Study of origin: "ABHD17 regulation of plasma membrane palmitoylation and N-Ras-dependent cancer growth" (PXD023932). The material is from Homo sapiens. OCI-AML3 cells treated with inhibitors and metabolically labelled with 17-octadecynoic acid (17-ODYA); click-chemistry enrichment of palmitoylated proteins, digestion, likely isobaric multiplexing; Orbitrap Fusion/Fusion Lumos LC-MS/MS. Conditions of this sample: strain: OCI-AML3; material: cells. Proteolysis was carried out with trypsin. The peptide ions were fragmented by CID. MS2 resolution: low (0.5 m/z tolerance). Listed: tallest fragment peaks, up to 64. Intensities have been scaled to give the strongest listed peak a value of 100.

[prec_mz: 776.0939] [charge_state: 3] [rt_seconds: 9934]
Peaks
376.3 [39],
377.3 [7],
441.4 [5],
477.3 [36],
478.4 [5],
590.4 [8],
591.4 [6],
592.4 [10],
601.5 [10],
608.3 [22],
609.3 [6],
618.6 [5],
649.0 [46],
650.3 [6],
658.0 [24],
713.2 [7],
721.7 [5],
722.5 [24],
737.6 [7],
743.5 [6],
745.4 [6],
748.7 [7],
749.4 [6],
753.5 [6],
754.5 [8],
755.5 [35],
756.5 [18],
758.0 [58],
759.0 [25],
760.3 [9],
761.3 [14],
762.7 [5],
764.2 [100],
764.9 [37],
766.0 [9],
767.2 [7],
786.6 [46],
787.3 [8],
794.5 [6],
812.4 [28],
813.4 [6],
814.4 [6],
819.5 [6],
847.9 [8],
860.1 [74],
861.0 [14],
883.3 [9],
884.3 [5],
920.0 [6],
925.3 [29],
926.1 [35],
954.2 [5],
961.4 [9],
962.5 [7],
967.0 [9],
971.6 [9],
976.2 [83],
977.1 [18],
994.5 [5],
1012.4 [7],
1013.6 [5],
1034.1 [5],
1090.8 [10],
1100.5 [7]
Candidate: [+229.1629]-ALEEVSIETIEAGFMTK[+229.1629] (very high, 99%)
Mods: a TMT 6/10/11-plex tag on the N-terminus and a TMT 6/10/11-plex tag on K17
Chemical formula: C98[13C]8H174N20[15N]2O33S
Precursor mass error: +2.4 ppm
Matched intensity: 57%
Backbone bonds with an ion: 10 of 16
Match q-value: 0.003
From protein: Isocitrate dehydrogenase [NADP] cytoplasmic (IDH1, O75874)
Neutral mass: 2325.260 Da
Residues whose order the peaks leave open: A1-I7
Assigned peaks:
y1	376.3
y1 isotope	377.3
y2	477.3
y2 isotope	478.4
y3-H2O	590.4
b9-H2O²⁺	592.4
b9²⁺	601.5
y3	608.3
y3 isotope	609.3
b10-H2O²⁺	649.0
b10²⁺	658.0
b11²⁺	722.5
a5	743.5
b5-H2O	753.5
y4	755.5
y4 isotope	756.5
b12²⁺	758.0
b13²⁺	786.6
y5-H2O	794.5
y5	812.4
y5 isotope	813.4
b14²⁺	860.1
b16-H2O²⁺	967.0
b7	971.6
b16²⁺	976.2
b8	1100.5